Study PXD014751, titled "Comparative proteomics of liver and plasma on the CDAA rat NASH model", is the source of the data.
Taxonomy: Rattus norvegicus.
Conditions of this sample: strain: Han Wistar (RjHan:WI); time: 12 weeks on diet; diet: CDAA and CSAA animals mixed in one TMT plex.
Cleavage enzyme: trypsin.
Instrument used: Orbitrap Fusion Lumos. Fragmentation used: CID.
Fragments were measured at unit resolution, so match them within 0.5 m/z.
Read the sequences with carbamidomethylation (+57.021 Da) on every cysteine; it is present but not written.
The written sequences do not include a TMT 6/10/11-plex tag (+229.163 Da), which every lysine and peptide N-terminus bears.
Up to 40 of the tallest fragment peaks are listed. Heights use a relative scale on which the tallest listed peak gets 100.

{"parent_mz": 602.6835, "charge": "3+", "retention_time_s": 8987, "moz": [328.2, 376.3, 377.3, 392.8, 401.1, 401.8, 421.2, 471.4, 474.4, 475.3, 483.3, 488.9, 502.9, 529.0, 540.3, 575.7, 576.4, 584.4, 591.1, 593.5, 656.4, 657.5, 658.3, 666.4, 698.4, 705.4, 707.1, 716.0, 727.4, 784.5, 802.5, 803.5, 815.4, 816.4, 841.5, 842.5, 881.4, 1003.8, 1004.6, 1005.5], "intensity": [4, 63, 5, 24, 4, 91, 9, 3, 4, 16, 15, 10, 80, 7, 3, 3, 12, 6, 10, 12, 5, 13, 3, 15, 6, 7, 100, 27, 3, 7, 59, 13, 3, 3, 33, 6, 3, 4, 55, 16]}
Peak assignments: 376.3 y1, 377.3 y1 M+1, 401.8 y5++, 421.2 b6++, 474.4 y6-H2O++, 475.3 y2, 483.3 y6++, 502.9 b7++, 540.3 y7++, 576.4 y3, 656.4 b4, 657.5 b10-H2O++, 666.4 b10++, 705.4 y4, 707.1 b11-H2O++, 716.0 b11++, 727.4 b5, 784.5 y5-H2O, 802.5 y5, 803.5 y5 M+1, 841.5 b6, 842.5 b6 M+1, 1004.6 b7, 1005.5 b7 M+1
Proposed sequence: AILEANYPETVK
Posterior probability: 99%
PTMs: only the fixed ones
Chemical formula: C77[13C]8H138N16[15N]2O24
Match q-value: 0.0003
Specificity: one end was not made by the enzyme
Order taken from the database: A1-E4